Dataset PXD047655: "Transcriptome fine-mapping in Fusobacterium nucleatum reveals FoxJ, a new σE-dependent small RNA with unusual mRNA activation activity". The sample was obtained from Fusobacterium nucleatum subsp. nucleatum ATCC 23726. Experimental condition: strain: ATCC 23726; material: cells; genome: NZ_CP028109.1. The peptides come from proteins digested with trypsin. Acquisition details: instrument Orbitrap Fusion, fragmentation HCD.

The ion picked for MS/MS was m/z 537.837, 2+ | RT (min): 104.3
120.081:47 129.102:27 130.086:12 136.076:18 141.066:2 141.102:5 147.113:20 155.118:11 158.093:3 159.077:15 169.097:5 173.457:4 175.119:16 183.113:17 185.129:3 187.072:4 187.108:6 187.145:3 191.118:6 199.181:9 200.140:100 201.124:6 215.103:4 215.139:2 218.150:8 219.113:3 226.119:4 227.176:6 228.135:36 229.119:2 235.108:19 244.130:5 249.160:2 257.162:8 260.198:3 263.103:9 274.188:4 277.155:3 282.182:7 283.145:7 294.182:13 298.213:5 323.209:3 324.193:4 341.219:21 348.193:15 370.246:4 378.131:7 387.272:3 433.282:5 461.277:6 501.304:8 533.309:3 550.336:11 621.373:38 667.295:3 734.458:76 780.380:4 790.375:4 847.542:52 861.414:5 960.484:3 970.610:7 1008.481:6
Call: NLIIAYIVR (70%); else NLLIAYIVR (25%)
Peak labels under the best match: 136.076 (Y immonium); 158.093 (y1-NH3); 175.119 (y1); 185.129 (int. IA); 199.181 (int. LI-CO); 200.140 (a2); 227.176 (int. LI); 228.135 (b2); 235.108 (int. AY); 249.160 (int. YI-CO); 257.162 (y2-NH3); 274.188 (y2); 277.155 (int. YI); 298.213 (int. IIA); 323.209 (b3-H2O); 324.193 (b3-NH3); 341.219 (b3); 348.193 (int. IAY); 370.246 (y3-NH3); 387.272 (y3); 461.277 (int. IIAY); 533.309 (y4-NH3); 550.336 (y4); 621.373 (y5); 734.458 (y6); 847.542 (y7)